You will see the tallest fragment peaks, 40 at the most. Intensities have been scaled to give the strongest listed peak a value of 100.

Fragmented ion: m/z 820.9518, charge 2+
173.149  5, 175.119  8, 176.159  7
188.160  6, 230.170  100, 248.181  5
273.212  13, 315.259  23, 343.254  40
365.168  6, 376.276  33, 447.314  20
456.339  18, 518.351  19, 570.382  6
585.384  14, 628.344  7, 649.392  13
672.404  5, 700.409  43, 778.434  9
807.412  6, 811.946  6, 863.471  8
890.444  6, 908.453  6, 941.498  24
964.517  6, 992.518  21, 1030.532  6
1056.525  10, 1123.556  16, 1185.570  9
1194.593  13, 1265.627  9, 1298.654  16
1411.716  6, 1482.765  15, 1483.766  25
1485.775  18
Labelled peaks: 376.276 [y1 +K(tmt)] | 447.314 [y2 +A] | 518.351 [y3 +A] | 649.392 [y4 +M] | 778.434 [y5 +E] | 941.498 [y6 +Y] | 1056.525 [y7 +D] | 1185.570 [y8 +E] | 1298.654 [y9 +L] | 343.254 [b1 +(tmt)-L] | 456.339 [b2 +L] | 585.384 [b3 +E] | 700.409 [b4 +D] | 863.471 [b5 +Y] | 992.518 [b6 +E] | 1123.556 [b7 +M] | 1194.593 [b8 +A] | 1265.627 [b9 +A] | 315.259 [a1] | 964.517 [a6] | 811.946 [precursor-H2O(2+)] | 230.170 [whole tag]
Best candidate: (tmt)-LLEDYEMAAK(tmt)
Confidence: confident
Formula: C68[13C]8H123N13[15N]2O22S
Backbone bonds with an ion: 9 of 9
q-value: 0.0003
Termini: one end was not made by the enzyme
Order not fixed by the main ion series: none

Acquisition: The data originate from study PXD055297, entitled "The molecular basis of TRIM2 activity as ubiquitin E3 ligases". The study covers Homo sapiens and Mus musculus. Recorded for this sample: method: TMT isobaric labelling, high pH reversed-phase fractionation, nanoLC-MS/MS DDA; fraction: fraction 11. The digest was prepared with trypsin. Spectra were acquired by HCD fragmentation.